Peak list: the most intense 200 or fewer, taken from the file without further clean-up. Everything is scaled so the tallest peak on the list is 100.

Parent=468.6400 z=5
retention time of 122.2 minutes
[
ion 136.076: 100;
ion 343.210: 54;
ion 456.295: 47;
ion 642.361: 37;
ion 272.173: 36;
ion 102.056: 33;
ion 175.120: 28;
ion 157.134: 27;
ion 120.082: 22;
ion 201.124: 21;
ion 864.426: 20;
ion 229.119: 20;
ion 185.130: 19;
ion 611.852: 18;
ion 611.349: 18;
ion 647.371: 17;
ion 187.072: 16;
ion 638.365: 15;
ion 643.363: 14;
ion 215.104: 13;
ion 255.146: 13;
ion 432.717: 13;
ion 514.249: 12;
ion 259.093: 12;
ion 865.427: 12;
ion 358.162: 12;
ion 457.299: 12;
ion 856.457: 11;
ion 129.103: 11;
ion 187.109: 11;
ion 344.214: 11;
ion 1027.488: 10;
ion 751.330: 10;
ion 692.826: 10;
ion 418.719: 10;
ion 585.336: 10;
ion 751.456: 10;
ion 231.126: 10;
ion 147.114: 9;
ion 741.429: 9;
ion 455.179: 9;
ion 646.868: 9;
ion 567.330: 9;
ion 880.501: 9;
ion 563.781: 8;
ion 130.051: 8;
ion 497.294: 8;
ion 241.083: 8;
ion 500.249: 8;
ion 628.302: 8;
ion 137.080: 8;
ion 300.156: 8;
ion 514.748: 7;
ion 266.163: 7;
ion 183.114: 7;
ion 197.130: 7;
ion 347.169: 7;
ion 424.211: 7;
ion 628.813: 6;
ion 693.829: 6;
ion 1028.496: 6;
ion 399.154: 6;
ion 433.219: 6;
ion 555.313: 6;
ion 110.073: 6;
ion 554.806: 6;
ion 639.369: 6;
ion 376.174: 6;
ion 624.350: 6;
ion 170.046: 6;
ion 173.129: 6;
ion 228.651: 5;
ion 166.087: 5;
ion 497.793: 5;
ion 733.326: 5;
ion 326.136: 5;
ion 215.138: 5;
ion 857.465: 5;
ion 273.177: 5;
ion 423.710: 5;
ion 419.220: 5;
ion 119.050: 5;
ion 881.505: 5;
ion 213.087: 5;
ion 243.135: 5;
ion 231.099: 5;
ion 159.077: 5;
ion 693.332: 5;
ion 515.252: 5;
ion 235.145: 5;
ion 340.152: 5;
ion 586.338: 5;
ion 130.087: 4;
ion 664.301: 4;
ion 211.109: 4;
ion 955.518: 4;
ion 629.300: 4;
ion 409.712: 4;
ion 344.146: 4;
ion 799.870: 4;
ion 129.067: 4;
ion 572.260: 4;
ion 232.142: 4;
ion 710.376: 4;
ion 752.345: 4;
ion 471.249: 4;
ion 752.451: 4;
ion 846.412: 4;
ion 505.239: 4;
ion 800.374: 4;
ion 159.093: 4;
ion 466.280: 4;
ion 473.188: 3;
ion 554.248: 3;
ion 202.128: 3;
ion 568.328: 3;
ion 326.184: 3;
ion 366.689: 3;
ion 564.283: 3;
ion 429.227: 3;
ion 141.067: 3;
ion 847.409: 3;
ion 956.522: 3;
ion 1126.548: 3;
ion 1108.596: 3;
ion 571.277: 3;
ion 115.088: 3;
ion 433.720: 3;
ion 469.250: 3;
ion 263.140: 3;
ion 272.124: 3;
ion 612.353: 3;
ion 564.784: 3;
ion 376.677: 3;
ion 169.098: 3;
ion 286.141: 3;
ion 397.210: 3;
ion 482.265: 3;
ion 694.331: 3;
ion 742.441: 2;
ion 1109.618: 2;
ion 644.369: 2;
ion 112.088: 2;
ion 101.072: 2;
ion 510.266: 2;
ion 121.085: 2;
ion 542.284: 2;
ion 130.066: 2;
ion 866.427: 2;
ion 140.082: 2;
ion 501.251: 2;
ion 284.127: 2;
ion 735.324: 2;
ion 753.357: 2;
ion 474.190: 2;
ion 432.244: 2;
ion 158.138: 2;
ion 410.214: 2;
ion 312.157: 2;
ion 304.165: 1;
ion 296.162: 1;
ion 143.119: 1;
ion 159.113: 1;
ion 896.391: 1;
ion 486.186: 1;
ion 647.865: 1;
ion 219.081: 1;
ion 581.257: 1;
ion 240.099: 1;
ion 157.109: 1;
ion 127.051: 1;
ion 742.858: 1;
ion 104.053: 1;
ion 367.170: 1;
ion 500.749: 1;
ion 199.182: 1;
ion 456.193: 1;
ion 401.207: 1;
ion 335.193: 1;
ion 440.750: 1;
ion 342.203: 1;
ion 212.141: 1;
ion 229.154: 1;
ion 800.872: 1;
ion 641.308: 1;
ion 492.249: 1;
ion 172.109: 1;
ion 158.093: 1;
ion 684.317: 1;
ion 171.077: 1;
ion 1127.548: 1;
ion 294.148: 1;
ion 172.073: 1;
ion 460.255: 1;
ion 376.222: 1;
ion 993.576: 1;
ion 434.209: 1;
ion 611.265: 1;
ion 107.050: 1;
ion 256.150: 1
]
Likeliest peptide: KHPDADSLYVEEVDVGEIAPR
P(correct): 0.99
Modified residues: none
Theoretical neutral mass: 2338.1441 Da
Mass error: +8.3 ppm
Matched intensity: 69%
Organism: Homo sapiens
Neutral mass: 2338.164 Da
Peak assignments: {"175.120": "y1", "272.173": "y2", "343.210": "y3", "172.109": "y3²⁺", "456.295": "y4", "228.651": "y4²⁺", "585.336": "y5", "642.361": "y6", "741.429": "y7", "856.457": "y8", "955.518": "y9", "266.163": "b2", "664.301": "b6", "376.174": "b7²⁺", "864.426": "b8", "432.717": "b8²⁺", "1027.488": "b9", "514.249": "b9²⁺", "1126.548": "b10", "563.781": "b10²⁺", "628.302": "b11²⁺", "692.826": "b12²⁺", "799.870": "b14²⁺", "157.109": "y1-H2O", "158.093": "y1-NH3", "255.146": "y2-NH3", "326.184": "y3-NH3", "567.330": "y5-H2O", "624.350": "y6-H2O", "733.326": "b7-H2O", "367.170": "b7-H2O²⁺", "846.412": "b8-H2O", "423.710": "b8-H2O²⁺", "505.239": "b9-H2O²⁺", "684.317": "b12-NH3²⁺", "157.134": "int IA-CO", "159.077": "int DA-CO", "169.098": "int AP", "173.129": "int SL-CO", "183.114": "int SL-H2O", "185.130": "int IA", "187.072": "int DA", "187.109": "int VD-CO", "201.124": "int SL", "211.109": "int VE-H2O", "213.087": "int PD", "215.104": "int VD", "215.138": "int EI-CO", "229.119": "int VE", "231.099": "int EE-CO", "235.145": "int YV-CO", "241.083": "int EE-H2O", "243.135": "int EI", "259.093": "int EE", "263.140": "int YV", "272.124": "int DVG", "284.127": "int PDA", "286.141": "int VGE", "300.156": "int GEI", "326.136": "int EVD-H2O", "340.152": "int VEE-H2O", "344.146": "int EVD", "358.162": "int VEE", "376.222": "int LYV", "399.154": "int PDAD", "473.188": "int EEVD", "486.186": "int PDADS", "102.056": "imm. E", "110.073": "imm. H", "112.088": "imm. R-NH3", "136.076": "imm. Y", "137.080": "imm. Y M+1", "158.138": "int IA-CO M+1", "202.128": "int SL M+1", "229.154": "y4²⁺ M+1", "256.150": "y2-NH3 M+1", "273.177": "y2 M+1", "344.214": "y3 M+1", "376.677": "b7²⁺ M+1", "433.219": "b8²⁺ M+1", "433.720": "b8²⁺ M+2", "457.299": "y4 M+1", "474.190": "int EEVD M+1", "514.748": "b9²⁺ M+1", "515.252": "b9²⁺ M+2", "564.283": "b10²⁺ M+1", "564.784": "b10²⁺ M+2", "568.328": "y5-H2O M+1", "586.338": "y5 M+1", "643.363": "y6 M+1", "644.369": "y6 M+2", "693.332": "b12²⁺ M+1", "693.829": "b12²⁺ M+2", "694.331": "b12²⁺ M+3", "800.374": "b14²⁺ M+1", "800.872": "b14²⁺ M+2", "847.409": "b8-H2O M+1", "857.465": "y8 M+1", "865.427": "b8 M+1", "866.427": "b8 M+2", "956.522": "y9 M+1", "1028.496": "b9 M+1", "1127.548": "b10 M+1"}

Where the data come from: The sample analysed here came from Homo sapiens. Recorded for this sample: method: Q Exactive, LC-MS/MS. Proteolysis: trypsin. Precursors were fragmented using HCD.